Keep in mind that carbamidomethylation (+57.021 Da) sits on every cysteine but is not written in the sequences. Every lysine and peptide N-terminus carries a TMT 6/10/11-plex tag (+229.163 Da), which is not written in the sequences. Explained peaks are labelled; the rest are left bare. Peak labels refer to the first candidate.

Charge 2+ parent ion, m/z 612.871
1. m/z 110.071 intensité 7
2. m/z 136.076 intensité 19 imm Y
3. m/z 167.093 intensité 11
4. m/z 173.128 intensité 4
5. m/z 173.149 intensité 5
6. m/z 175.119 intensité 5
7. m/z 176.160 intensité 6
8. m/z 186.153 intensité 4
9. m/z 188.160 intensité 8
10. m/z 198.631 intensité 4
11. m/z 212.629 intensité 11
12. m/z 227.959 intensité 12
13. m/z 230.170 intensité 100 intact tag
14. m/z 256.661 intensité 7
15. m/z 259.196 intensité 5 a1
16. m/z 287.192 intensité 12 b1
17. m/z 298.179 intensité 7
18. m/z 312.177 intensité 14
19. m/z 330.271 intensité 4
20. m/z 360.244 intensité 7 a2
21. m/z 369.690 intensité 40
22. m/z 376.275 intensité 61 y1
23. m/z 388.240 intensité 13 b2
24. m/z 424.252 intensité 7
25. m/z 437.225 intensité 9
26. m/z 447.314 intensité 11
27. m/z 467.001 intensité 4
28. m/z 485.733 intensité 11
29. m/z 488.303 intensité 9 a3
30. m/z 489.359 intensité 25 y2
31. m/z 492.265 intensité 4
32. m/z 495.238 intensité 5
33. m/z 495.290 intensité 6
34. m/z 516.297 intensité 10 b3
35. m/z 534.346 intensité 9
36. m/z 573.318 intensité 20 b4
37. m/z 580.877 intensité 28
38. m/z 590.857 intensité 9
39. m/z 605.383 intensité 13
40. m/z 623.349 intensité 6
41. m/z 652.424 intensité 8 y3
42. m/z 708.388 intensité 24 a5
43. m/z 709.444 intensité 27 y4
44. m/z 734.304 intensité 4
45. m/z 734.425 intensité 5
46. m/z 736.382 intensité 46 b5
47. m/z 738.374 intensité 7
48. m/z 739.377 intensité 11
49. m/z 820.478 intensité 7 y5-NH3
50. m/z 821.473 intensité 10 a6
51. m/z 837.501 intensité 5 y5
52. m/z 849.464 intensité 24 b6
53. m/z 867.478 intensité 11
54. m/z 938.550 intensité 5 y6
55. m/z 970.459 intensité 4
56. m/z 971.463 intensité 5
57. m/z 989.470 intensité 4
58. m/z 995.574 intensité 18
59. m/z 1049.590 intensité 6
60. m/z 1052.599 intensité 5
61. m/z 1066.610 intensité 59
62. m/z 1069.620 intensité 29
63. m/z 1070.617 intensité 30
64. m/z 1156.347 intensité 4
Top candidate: GTQGYIK (confident)
Modifications: only the fixed ones
Share of listed intensity explained: 48%
Bond coverage: 6 of 6
Species: Drosophila melanogaster

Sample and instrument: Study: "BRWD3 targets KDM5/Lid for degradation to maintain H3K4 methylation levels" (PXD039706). The sample was prepared from Drosophila melanogaster. Conditions of this sample: material: embryos; time: 18-24 h after egg laying; extract: anti-HA immunoprecipitation; mixed conditions: BRWD3-HA IP and Oregon-R control IP, 3 replicates each. The protease used was trypsin. The peptide ions were fragmented by HCD; the mass spectrometer was Orbitrap Fusion.